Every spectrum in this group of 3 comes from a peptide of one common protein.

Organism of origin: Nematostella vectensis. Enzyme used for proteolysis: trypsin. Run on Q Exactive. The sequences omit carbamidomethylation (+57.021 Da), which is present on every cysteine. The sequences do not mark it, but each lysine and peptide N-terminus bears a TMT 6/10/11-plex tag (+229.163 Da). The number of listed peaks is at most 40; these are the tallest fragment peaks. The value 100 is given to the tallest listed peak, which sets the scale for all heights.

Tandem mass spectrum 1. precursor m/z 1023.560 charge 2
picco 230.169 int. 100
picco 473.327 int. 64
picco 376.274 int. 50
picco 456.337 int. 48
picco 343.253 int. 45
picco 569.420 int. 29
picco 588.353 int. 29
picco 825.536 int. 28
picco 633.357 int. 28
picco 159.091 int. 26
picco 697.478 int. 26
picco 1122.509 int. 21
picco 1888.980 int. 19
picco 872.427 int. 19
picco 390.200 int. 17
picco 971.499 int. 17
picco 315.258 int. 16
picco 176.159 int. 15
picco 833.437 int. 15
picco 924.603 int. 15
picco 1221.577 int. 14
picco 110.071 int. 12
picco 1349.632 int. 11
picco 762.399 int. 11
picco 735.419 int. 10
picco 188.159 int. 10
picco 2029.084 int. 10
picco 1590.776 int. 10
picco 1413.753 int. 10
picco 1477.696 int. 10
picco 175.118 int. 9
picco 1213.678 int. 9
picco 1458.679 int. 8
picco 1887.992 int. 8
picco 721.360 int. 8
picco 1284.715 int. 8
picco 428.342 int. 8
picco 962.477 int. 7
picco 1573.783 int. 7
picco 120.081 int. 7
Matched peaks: 376.27 [y1], 473.33 [y2], 633.36 [y3], 762.40 [y4], 833.44 [y5], 962.48 [y6], 1122.51 [y7], 1221.58 [y8], 1349.63 [y9], 1477.70 [y10], 1590.78 [y11], 343.25 [b1], 456.34 [b2], 569.42 [b3], 697.48 [b4], 825.54 [b5], 924.60 [b6], 1213.68 [b8], 1284.72 [b9], 1413.75 [b10], 1573.78 [b11], 315.26 [a1], 428.34 [a2], 230.17 [intact tag]
Putative peptide: LLLQQVCEAECPK (very high, 99%)

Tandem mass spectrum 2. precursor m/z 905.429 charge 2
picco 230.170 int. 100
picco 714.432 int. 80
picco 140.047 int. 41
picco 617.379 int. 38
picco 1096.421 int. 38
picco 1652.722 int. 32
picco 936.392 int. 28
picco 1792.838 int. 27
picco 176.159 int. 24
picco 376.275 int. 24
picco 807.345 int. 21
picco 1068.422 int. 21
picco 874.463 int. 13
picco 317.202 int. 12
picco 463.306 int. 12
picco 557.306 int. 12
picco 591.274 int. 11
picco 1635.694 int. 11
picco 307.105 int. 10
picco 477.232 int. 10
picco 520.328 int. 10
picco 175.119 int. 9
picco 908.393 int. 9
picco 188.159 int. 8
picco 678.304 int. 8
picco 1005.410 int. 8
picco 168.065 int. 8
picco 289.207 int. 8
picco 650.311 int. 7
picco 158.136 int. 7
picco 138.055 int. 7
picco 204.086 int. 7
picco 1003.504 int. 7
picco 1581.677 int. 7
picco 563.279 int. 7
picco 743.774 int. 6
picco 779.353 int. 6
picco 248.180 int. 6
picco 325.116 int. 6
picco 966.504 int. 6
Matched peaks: 376.28 [y1], 463.31 [y2], 520.33 [y3], 617.38 [y4], 714.43 [y5], 874.46 [y6], 1003.50 [y7], 317.20 [b1], 477.23 [b2], 591.27 [b3], 678.30 [b4], 807.35 [b5], 936.39 [b6], 1096.42 [b7], 289.21 [a1], 563.28 [a3], 650.31 [a4], 779.35 [a5], 908.39 [a6], 1068.42 [a7], 230.17 [intact tag]
Putative peptide: SCNSEECPPGSK (very high, 99%)

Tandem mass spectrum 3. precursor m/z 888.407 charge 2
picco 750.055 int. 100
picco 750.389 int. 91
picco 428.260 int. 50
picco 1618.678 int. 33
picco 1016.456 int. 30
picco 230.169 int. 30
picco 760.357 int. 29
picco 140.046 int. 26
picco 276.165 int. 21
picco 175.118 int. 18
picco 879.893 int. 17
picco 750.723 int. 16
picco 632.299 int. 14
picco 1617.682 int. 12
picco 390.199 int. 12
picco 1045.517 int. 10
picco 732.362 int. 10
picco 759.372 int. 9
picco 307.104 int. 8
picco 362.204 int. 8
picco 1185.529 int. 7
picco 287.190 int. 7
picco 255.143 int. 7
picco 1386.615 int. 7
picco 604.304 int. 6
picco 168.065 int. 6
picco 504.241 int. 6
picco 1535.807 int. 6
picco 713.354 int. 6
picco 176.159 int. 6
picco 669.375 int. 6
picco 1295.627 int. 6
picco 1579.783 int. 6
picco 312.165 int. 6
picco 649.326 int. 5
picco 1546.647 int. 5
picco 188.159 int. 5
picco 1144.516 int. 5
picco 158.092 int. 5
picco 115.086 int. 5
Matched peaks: 175.12 [y1], 276.17 [y2], 759.37 [y6], 1016.46 [y8], 1144.52 [y9], 1386.62 [y11], 390.20 [b1], 504.24 [b2], 632.30 [b3], 760.36 [b4], 1185.53 [b8], 158.09 [y1-NH3], 362.20 [a1], 604.30 [a3], 732.36 [a4], 879.89 [prec-NH3^2+], 230.17 [intact tag]
Putative peptide: CNQQPCPAWETR (very high, 99%)

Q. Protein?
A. A disintegrin and metalloproteinase with thrombospondin motifs 9 (NEMVEDRAFT_v1g95408, A7RW19).